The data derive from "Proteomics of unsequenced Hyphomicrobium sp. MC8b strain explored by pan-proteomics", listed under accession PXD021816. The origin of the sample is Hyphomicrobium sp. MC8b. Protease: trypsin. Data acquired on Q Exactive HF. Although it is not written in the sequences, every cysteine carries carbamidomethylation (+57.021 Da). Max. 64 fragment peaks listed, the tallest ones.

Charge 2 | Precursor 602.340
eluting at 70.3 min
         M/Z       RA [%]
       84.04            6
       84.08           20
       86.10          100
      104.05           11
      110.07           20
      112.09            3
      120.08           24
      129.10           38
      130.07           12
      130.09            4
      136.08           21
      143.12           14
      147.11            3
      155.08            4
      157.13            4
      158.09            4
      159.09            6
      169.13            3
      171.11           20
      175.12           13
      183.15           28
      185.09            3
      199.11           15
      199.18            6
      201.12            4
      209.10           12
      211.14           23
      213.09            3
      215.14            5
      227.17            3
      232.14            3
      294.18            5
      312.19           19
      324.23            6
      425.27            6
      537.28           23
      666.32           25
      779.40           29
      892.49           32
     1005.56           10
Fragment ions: 175.12: y1 +R; 232.14: y2 +G; 537.28: y5 +GFT; 666.32: y6 +Q(+0.98); 779.40: y7 +I; 892.49: y8 +L; 1005.56: y9 +I; 199.11: b2 +TP; 312.19: b3 +I; 425.27: b4 +L; 158.09: y1-NH3; 294.18: b3-H2O; 171.11: a2; 183.15: internal PI-CO; 199.18: internal IL-CO; 211.14: internal PI; 227.17: internal IL; 324.23: internal PIL; 86.10: imm(L/I); 112.09: imm(R-NH3); 120.08: imm(F)
Sequence: TPILIQ(+0.98)GFTGR (99%)
Formula: C55H90N14O16; Monoisotopic mass: 1202.6659 Da; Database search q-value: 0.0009; Stretches of unproven order: T1-P2, G7-T9